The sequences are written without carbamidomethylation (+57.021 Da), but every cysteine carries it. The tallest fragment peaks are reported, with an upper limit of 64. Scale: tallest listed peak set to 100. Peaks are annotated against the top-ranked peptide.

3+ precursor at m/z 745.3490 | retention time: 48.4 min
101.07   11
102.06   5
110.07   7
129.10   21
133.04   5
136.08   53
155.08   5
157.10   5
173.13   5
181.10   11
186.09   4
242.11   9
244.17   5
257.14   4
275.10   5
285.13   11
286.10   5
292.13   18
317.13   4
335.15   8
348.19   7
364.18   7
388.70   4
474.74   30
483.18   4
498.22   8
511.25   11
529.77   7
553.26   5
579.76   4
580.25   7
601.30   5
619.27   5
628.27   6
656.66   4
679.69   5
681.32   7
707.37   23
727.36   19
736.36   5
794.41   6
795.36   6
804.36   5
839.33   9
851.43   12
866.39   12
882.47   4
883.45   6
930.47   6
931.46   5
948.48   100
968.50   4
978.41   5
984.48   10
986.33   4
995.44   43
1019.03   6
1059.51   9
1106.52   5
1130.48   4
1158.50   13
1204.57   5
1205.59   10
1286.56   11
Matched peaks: 101.07 [imm(Q)], 102.06 [imm(E)], 110.07 [imm(H)], 129.10 [a2], 133.04 [imm(C(cam))], 136.08 [imm(Y)], 155.08 [internal-PG], 157.10 [b2], 186.09 [internal-NA], 242.11 [internal-PGS], 292.13 [internal-YQ], 317.13 [b3], 348.19 [y3], 388.70 [y7-18(2+)], 474.74 [y9(2+)], 498.22 [b9(2+)], 511.25 [y4], 529.77 [y10-18(2+)], 553.26 [b5], 579.76 [b10(2+)], 601.30 [internal-PGSPVY], 681.32 [b6], 707.37 [y6], 794.41 [y7], 795.36 [b7], 851.43 [y8], 866.39 [b8], 930.47 [y9-18], 931.46 [y9-17], 948.48 [y9], 978.41 [b9-17], 995.44 [b9], 1059.51 [y10-17], 1158.50 [b10], 1286.56 [b11]
Proposed peptide: GVCVHQNAEYQPGSPVYSNK
Estimated probability: 99%
Explained intensity: 72%
Bonds covered: 14 of 19
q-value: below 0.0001
Observed mass: 2233.025 Da

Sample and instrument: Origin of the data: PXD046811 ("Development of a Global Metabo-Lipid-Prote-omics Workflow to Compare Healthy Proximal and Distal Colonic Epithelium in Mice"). The specimen is from Mus musculus. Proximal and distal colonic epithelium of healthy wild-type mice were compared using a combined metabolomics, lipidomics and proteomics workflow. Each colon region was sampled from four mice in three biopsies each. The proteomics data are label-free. Experimental condition: genotype: wild type; health: healthy. The digest was prepared with trypsin. Acquisition: HCD on Q Exactive HF-X.